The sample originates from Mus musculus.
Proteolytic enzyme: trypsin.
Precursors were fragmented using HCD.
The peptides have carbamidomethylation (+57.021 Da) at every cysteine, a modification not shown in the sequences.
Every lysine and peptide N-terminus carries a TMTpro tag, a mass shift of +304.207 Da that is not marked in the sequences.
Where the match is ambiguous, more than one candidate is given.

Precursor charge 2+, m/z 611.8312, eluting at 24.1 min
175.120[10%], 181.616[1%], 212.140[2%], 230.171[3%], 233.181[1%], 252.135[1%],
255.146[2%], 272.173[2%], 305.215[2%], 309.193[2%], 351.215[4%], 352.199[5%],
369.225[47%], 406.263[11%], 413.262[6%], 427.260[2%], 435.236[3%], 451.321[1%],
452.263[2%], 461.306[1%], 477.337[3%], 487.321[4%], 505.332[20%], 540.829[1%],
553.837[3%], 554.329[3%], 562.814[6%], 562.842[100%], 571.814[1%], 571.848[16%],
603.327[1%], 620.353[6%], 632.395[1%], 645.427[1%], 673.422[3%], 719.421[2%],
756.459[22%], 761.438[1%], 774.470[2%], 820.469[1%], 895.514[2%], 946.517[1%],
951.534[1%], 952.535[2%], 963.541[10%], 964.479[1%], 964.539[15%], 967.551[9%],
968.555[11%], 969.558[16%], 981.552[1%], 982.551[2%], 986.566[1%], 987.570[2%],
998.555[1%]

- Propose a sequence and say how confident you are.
  TVPAT[+79.9663]PPR
Confidence: firm

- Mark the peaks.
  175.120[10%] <y_1>, 181.616[1%] <unknown>, 212.140[2%] <unknown>, 230.171[3%] <unknown>, 233.181[1%] <unknown>, 252.135[1%] <unknown>,
255.146[2%] <y_2-NH3>, 272.173[2%] <y_2>, 305.215[2%] <intact tag>, 309.193[2%] <unknown>, 351.215[4%] <y_3-H2O>, 352.199[5%] <y_3-NH3>,
369.225[47%] <y_3>, 406.263[11%] <b_1>, 413.262[6%] <unknown>, 427.260[2%] <unknown>, 435.236[3%] <unknown>, 451.321[1%] <unknown>,
452.263[2%] <y_4-H3PO4>, 461.306[1%] <unknown>, 477.337[3%] <a_2>, 487.321[4%] <b_2-H2O>, 505.332[20%] <b_2>, 540.829[1%] <unknown>,
553.837[3%] <unknown>, 554.329[3%] <unknown>, 562.814[6%] <unknown>, 562.842[100%] <prec-H3PO4(2+)>, 571.814[1%] <unknown>, 571.848[16%] <unknown>,
603.327[1%] <unknown>, 620.353[6%] <y_6-H3PO4>, 632.395[1%] <unknown>, 645.427[1%] <a_4>, 673.422[3%] <b_4>, 719.421[2%] <y_7-H3PO4>,
756.459[22%] <b_5-H3PO4>, 761.438[1%] <unknown>, 774.470[2%] <unknown>, 820.469[1%] <unknown>, 895.514[2%] <unknown>, 946.517[1%] <unknown>,
951.534[1%] <unknown>, 952.535[2%] <unknown>, 963.541[10%] <unknown>, 964.479[1%] <unknown>, 964.539[15%] <unknown>, 967.551[9%] <unknown>,
968.555[11%] <unknown>, 969.558[16%] <unknown>, 981.552[1%] <unknown>, 982.551[2%] <unknown>, 986.566[1%] <unknown>, 987.570[2%] <unknown>,
998.555[1%] <unknown>

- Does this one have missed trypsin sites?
  It has none.

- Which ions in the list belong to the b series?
  b1, b2 and b4.

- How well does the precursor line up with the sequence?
  Expected m/z 611.8294; deviation +2.9 ppm.

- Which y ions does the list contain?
  y1, y2 and y3.